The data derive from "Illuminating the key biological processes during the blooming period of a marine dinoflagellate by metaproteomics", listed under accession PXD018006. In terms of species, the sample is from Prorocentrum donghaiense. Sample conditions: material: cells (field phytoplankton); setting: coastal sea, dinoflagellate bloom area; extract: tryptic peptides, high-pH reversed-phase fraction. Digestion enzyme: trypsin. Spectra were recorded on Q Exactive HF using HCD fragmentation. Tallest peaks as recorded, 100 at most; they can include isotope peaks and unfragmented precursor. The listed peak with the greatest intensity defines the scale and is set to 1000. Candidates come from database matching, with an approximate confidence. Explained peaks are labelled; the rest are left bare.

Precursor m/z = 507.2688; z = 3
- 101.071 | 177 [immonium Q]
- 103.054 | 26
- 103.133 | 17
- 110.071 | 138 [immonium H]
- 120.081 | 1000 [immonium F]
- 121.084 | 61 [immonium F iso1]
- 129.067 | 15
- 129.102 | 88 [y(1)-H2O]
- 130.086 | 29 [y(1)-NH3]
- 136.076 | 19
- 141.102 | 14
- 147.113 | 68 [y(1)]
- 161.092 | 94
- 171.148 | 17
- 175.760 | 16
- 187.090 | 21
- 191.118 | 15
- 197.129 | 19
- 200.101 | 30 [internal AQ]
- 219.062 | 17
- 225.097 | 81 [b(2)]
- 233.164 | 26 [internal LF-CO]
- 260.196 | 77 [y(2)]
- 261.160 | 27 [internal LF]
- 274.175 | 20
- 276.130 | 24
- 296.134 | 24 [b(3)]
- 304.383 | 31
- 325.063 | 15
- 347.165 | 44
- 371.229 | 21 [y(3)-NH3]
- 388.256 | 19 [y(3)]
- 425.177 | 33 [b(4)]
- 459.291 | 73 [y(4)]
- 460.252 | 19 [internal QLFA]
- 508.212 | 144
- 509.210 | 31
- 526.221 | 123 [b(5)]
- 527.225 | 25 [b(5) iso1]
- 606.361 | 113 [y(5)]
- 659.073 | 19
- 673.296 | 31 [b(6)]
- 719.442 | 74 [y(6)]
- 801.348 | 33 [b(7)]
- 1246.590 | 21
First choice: HSAETFQLFAQLK, probability 99%
Mods: none
Formula: C70H106N18O20
Matched intensity: 79%
Backbone bonds with an ion: 11 of 12
Measured neutral mass: 1518.785 Da